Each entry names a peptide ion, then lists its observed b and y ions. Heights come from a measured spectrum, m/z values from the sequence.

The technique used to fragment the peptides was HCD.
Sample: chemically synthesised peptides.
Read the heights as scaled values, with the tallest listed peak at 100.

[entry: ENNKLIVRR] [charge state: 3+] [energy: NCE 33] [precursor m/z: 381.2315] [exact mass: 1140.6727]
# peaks
175.119,100 y1 / 215.648,6 y3 2+ /
244.093,3 b2 / 272.190,49 y4 2+ /
328.732,68 y5 2+ / 331.220,8 y2 /
392.779,52 y6 2+ / 430.288,13 y3 /
449.801,66 y7 2+ / 506.822,43 y8 2+ /
543.373,17 y4 / 656.457,12 y5

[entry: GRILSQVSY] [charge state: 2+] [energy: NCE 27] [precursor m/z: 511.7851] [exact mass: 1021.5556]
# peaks
182.081,56 y1 / 214.130,1 b2 /
269.113,93 y2 / 328.198,8 b6 2+ /
368.182,4 y3 / 377.732,9 b7 2+ /
421.248,19 b8 2+ / 440.298,12 b4 /
527.330,6 b5 / 655.389,65 b6 /
754.457,100 b7 / 841.489,38 b8

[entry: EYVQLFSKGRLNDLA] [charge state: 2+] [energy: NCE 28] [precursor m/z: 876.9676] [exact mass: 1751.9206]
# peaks
293.113,54 b2 / 392.182,18 b3 /
520.240,31 b4 / 545.293,6 y5 /
604.825,8 b10 2+ / 617.351,8 y11 2+ /
633.324,29 b5 / 681.380,38 y12 2+ /
701.394,6 y6 / 718.388,12 b12 2+ /
730.915,58 y13 2+ / 758.416,51 y7 /
775.902,100 b13 2+ / 780.393,12 b6 /
812.446,22 y14 2+ / 832.444,40 b14 2+ /
867.425,11 b7 / 886.510,26 y8 /
973.543,68 y9 / 1120.611,80 y10 /
1233.695,46 y11 / 1361.754,23 y12 /
1460.822,5 y13

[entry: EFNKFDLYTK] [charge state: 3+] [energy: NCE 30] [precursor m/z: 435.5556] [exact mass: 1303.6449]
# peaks
147.113,52 y1 / 206.116,6 y3 2+ /
248.160,96 y2 / 262.658,3 y4 2+ /
277.118,1 b2 / 411.224,100 y3 /
457.753,13 y7 2+ / 514.774,17 y8 2+ /
524.308,46 y4 / 588.308,5 y9 2+ /
639.335,40 y5 / 781.352,2 b6 /
786.403,37 y6 / 914.498,2 y7

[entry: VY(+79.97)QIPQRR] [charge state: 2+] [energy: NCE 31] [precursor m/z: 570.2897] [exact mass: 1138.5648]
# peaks
175.119,22 y1 / 278.669,18 y4 2+ /
331.220,3 y2 / 335.211,12 y5 2+ /
343.105,18 b2 / 399.241,28 y6 2+ /
459.279,3 y3 / 471.164,90 b3 /
520.755,21 y7 2+ / 556.331,100 y4 /
584.248,22 b4 / 669.415,6 y5 /
797.474,1 y6 / 965.460,8 b7 /
1040.504,2 y7

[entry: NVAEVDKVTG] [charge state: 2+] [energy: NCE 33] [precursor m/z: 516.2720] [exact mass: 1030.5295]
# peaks
177.087,33 y2 / 214.119,100 b2 /
285.156,26 b3 / 404.250,14 y4 /
414.198,14 b4 / 519.277,25 y5 /
618.346,25 y6 / 628.294,5 b6 /
747.388,21 y7 / 756.389,5 b7 /
818.425,70 y8 / 855.457,12 b8

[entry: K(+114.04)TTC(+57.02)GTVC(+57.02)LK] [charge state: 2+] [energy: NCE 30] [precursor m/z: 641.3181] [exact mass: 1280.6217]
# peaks
147.113,29 y1 / 260.197,11 y2 /
344.193,22 b2 / 420.228,31 y3 /
445.241,8 b3 / 519.296,9 y4 /
520.249,4 y9 2+ / 605.271,5 b4 /
620.344,4 y5 / 677.365,24 y6 /
763.340,6 b6 / 837.396,38 y7 /
862.409,12 b7 / 938.443,100 y8 /
1022.439,9 b8 / 1039.491,45 y9 /
1135.523,6 b9

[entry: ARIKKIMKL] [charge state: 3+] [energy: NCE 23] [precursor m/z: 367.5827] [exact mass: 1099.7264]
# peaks
132.102,48 y1 / 228.146,11 b2 /
260.197,23 y2 / 299.213,84 b5 2+ /
316.712,20 y5 2+ / 341.230,9 b3 /
355.755,30 b6 2+ / 391.237,20 y3 /
421.276,27 b7 2+ / 469.325,66 b4 /
485.323,100 b8 2+ / 504.321,41 y4 /
597.419,16 b5 / 632.416,7 y5 /
710.504,7 b6 / 841.544,14 b7

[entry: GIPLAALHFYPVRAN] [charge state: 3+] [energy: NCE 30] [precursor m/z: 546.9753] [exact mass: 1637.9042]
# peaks
133.061,3 y1 / 171.113,13 b2 /
278.664,10 y5 2+ / 360.199,5 y3 /
459.267,3 y4 / 502.259,23 y8 2+ /
556.320,80 y5 / 558.801,8 y9 2+ /
594.320,13 y10 2+ / 629.838,100 y11 2+ /
686.380,54 y12 2+ / 719.383,38 y6 /
734.907,85 y13 2+ / 866.452,30 y7 /
1003.511,13 y8 / 1116.595,3 y9